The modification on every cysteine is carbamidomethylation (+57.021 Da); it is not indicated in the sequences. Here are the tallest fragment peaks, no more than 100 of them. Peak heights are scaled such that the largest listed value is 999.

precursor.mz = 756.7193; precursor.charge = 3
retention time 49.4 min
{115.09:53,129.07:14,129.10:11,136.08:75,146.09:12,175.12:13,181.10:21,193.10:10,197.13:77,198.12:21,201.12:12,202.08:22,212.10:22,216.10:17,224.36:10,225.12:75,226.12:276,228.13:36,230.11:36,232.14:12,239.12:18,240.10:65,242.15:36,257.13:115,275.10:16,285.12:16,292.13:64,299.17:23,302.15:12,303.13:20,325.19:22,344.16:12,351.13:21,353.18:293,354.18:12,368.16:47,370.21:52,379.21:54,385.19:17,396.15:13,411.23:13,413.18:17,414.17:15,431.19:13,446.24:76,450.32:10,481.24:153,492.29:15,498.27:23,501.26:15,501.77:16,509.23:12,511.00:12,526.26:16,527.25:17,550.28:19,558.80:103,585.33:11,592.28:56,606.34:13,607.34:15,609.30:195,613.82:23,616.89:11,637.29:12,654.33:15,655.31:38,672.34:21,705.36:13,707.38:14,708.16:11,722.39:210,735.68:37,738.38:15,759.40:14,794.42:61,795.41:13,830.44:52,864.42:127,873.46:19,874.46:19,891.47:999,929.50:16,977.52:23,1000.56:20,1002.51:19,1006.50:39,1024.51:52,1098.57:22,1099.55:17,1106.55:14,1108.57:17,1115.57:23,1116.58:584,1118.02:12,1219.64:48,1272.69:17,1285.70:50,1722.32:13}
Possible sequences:
- [-17.0265]-QLQQQLSNTQPQPSTNIFGR | confident, 99%
Modifications: cyclisation to pyroglutamate on the N-terminus; Chemical formula: C97H154N30O33; Mass error: +2.9 ppm; Matched intensity: 76%; Protein match: Mediator of RNA polymerase II transcription subunit 12 (MED12, Q93074); Location: 2157-2176; Taxon: Homo sapiens
Assignments:
- y1+, 175.12
- a2+, 197.13
- internal-QP-CO, 198.12
- internal-LS, 201.12
- internal-SN, 202.08
- internal-TQ-H2O, 212.10
- internal-NT, 216.10
- b2+, 225.12
- internal-QP, 226.12
- internal-NI, 228.13
- internal-TQ, 230.11
- y2+, 232.14
- internal-LQ, 242.15
- internal-QQ, 257.13
- internal-SNT-H2O, 285.12
- internal-SNT, 303.13
- a3+, 325.19
- internal-NTQ, 344.16
- b3+, 353.18
- internal-QPQ, 354.18
- internal-LQQ, 370.21
- y3+, 379.21
- internal-QQQ, 385.19
- y8++, 446.24
- b4+, 481.24
- y4+, 492.29
- y9-H2O++, 501.26
- y9-H2O++ isotope, 501.77
- y10-NH3++, 550.28
- y10++, 558.80
- b5-NH3+, 592.28
- y5+, 606.34
- b5+, 609.30
- y11-H2O++, 613.82
- b6-NH3+, 705.36
- y6+, 707.38
- b6+, 722.39
- y7+, 794.42
- y8-H2O+, 873.46
- y8+, 891.47
- y9-NH3+, 1002.51
- b9-H2O+, 1006.50
- b9+, 1024.51
- y10-H2O+, 1098.57
- y10-NH3+, 1099.55
- y10+, 1116.58

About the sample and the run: The sample comes from Homo sapiens. The proteins had been digested by trypsin. Fragmented using HCD.